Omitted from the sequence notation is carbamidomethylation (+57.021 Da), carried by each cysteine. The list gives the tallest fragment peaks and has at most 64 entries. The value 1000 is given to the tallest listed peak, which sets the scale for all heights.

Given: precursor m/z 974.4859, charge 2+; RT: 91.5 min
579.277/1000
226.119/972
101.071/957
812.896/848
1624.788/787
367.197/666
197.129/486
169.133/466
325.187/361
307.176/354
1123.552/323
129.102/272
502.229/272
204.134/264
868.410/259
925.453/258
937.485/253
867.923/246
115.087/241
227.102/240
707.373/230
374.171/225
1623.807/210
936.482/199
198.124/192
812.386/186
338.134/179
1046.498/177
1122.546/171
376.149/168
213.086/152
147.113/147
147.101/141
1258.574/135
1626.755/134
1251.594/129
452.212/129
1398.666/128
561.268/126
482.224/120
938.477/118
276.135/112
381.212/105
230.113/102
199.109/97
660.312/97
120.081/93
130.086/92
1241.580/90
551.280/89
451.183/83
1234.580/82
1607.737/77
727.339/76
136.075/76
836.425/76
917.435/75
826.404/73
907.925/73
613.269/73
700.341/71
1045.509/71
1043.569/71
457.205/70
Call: VPQPEFQWTQKPDYGK 0.99
Formula: C91H130N22O26
Calculated mass: 1946.9527 Da
Matched intensity: 50%
Cleavages seen: 11 of 15
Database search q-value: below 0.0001
Species: Chlamydomonas reinhardtii
Residues the ladder does not order: V1-P2, P4-E5, F6-Q7, T9-Q10
Fragment ions:
m/z 579.277: y5
m/z 101.071: immonium Q
m/z 367.197: y3
m/z 197.129: b2
m/z 169.133: a2
m/z 325.187: b3
m/z 307.176: b3-H2O
m/z 129.102: y1-H2O
m/z 502.229: internal QPEF
m/z 204.134: y2
m/z 707.373: y6
m/z 374.171: internal PEF
m/z 936.482: y8
m/z 812.386: y13²⁺
m/z 1122.546: y9
m/z 376.149: internal PDY
m/z 147.113: y1
m/z 452.212: internal PQPE
m/z 561.268: y5-H2O
m/z 482.224: y4
m/z 120.081: immonium F
m/z 130.086: y1-NH3
m/z 1241.580: b10
m/z 551.280: b5
m/z 727.339: internal PQPEFQ
m/z 136.075: immonium Y
m/z 826.404: b7

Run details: Taxon: Chlamydomonas reinhardtii. Proteins were proteolysed with trypsin. MS2 spectra: HCD, acquired on Q Exactive HF.